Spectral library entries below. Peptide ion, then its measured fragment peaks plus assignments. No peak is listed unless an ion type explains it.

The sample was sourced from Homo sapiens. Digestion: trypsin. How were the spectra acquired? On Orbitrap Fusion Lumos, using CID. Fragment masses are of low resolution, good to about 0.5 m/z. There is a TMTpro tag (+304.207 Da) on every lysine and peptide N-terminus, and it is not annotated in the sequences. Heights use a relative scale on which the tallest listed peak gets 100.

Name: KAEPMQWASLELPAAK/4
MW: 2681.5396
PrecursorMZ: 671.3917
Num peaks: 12
345.8 42 y4++
451.4 40 y1+
452.3 8 y1+ isotope
522.4 23 y2+
593.4 9 y3+
690.5 100 y4+
691.5 25 y4+ isotope
776.2 35 b8++
803.5 5 y5+
876.1 4 b10++
940.7 67 b11++
997.2 97 b12++
Chance of being right: 0.99

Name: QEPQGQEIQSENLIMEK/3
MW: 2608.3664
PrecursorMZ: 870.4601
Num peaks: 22
433.3 8 b1+
451.4 51 y1+
452.4 8 y1+ isotope
562.4 20 b2+
580.4 41 y2+
693.5 8 y3-H2O+
711.5 69 y3+
712.5 16 y3+ isotope
824.5 35 y4+
825.6 11 y4+ isotope
893.5 100 b13++
950.1 89 b14++
972.6 9 b6+
1015.5 14 b15++
1024.6 8 y15++
1051.6 10 y6+
1080.3 23 b16++ or y16-H2O++
1101.7 10 b7+
1214.7 15 b8+
1215.7 8 b8+ isotope
1342.7 17 b9+
1343.7 8 b9+ isotope
Chance of being right: 0.99